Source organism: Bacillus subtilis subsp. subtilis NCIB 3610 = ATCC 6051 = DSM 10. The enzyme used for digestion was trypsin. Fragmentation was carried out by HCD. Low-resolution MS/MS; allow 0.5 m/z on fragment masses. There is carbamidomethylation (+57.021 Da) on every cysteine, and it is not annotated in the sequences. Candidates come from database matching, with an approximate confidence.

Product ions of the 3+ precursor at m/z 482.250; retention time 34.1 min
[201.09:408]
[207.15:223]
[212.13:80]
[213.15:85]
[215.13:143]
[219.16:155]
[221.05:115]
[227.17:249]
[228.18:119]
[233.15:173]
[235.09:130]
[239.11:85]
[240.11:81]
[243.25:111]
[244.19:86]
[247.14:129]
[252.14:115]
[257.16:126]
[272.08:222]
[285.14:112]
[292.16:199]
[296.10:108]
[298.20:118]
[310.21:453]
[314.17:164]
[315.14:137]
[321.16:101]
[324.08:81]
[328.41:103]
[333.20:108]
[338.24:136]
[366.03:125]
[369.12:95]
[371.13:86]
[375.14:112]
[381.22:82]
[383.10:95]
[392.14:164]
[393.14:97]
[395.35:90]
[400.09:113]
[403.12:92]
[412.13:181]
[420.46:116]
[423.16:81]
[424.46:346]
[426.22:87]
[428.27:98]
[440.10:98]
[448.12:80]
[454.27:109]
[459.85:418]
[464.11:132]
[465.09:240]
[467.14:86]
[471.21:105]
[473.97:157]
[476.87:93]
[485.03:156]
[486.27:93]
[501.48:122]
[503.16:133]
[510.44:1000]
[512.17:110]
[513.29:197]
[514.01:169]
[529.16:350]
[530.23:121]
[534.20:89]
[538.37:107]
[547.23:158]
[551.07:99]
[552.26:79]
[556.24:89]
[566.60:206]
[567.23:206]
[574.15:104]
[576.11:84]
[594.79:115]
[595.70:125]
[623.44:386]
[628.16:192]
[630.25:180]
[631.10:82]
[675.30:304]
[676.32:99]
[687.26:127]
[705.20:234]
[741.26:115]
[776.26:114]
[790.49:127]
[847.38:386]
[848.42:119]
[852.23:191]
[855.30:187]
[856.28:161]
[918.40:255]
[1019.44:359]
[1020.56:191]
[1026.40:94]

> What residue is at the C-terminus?
K = lysine.

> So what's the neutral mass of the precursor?
1443.728 Da, where the mass equals 3 times (m/z − 1.00728).

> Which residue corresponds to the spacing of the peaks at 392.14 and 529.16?
A gap of 137.02 fits histidine (H), residue mass 137.06.

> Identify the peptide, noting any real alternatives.
GQAYGINLVHNMK (99%)

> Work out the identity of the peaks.
257.16,b3
371.13,y6++
392.14,y3
428.27,y7++
513.29,y9++
529.16,y4
530.23,y4 M+1
594.79,y10++
628.16,y5
630.25,y11++
741.26,y6
855.30,y7

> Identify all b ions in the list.
b3.

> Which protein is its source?
Polyketide biosynthesis protein PksE (pksE, O34787), residues 381 to 393.

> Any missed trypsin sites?
Zero missed sites.

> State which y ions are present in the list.
y3, y4, y5, y6, y7, y9, y10 and y11.